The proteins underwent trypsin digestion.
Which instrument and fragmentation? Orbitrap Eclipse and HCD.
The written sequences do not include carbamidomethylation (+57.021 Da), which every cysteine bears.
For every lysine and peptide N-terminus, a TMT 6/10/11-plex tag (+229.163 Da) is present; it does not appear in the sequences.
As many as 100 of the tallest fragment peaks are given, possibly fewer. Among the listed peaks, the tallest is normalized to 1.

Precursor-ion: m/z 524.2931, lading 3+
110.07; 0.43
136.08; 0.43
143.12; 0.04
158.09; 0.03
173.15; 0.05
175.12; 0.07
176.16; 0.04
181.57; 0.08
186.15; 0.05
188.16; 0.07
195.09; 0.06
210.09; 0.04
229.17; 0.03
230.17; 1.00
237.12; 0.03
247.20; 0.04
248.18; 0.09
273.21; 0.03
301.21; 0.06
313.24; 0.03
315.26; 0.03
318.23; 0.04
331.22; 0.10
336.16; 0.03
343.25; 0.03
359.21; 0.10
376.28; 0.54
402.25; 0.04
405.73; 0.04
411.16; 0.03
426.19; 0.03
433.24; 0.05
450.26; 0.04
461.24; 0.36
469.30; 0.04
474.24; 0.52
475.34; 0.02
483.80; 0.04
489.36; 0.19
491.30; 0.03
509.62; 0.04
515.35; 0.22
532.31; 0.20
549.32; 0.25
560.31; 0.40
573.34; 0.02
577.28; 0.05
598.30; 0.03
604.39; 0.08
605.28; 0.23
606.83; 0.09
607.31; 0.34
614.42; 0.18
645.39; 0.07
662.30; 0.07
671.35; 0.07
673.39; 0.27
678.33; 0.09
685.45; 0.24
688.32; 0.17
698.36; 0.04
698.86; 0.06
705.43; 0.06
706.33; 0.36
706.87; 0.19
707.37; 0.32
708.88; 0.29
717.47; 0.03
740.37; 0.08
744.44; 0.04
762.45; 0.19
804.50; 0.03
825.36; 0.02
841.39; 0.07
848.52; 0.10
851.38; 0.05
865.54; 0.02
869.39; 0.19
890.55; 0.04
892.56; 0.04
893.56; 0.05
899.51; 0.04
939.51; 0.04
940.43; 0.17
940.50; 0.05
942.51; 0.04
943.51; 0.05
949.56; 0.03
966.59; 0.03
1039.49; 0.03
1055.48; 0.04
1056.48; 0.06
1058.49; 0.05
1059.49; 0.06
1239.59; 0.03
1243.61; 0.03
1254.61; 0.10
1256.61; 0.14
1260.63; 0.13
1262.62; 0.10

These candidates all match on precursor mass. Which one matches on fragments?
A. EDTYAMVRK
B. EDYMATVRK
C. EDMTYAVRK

Option C. For the b and y ions, the match counts are 8 for A, 8 for B and 14 for C.

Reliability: very strong
Peak assignments:
  136.08 immonium Y
  230.17 whole tag
  331.22 a1
  336.16 int. TYA
  359.21 b1
  376.28 y1
  474.24 b2
  483.80 y6++
  515.35 y2-NH3
  549.32 y7++
  577.28 a3
  598.30 b8++
  605.28 b3
  606.83 y8++
  614.42 y3-NH3
  678.33 a4
  685.45 y4-NH3
  688.32 b4-H2O
  706.33 b4
  841.39 a5
  848.52 y5-NH3
  851.38 b5-H2O
  865.54 y5
  869.39 b5
  940.43 b6
  949.56 y6-NH3
  966.59 y6
  1039.49 b7